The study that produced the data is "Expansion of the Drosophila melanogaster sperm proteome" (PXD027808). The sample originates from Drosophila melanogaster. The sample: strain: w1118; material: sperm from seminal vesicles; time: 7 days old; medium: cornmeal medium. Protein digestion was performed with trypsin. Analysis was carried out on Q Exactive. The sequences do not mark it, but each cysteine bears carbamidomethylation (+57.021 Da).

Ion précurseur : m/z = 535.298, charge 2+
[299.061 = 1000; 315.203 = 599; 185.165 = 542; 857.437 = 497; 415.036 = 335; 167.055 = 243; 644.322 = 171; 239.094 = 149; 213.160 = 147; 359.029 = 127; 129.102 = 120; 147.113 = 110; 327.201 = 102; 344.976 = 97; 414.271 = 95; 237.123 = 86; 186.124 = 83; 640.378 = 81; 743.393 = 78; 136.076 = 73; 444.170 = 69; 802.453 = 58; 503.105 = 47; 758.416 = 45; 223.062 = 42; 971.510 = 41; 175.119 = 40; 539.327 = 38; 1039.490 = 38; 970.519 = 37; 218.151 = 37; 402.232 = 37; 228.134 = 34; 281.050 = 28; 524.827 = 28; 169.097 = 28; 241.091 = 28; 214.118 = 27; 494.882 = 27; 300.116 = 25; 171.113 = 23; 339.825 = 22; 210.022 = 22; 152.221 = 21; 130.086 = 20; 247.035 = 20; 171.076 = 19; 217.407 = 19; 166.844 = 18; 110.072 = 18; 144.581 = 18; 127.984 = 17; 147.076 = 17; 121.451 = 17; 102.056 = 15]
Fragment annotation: 147.113 [y1 +K] | 218.151 [y2 +A] | 315.203 [y3 +P] | 414.271 [y4 +V] | 644.322 [y6 +DD] | 743.393 [y7 +V] | 857.437 [y8 +N] | 970.519 [y9 +L] | 213.160 [b2 +VL] | 327.201 [b3 +N] | 129.102 [y1-H2O] | 130.086 [y1-NH3] | 185.165 [a2] | 169.097 [internal PA] | 186.124 [internal NV-CO] | 214.118 [internal NV] | 228.134 [internal LN] | 444.170 [internal NVDD]
Peptide candidates:
  VLNVDDVPAK [99%]
Calculated mass: 1068.5815 Da
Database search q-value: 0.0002
Protein match: Uncharacterized protein, isoform B (Dmel\CG15824, Q9VPV1)
Protein positions: 454-463
Organism: Drosophila melanogaster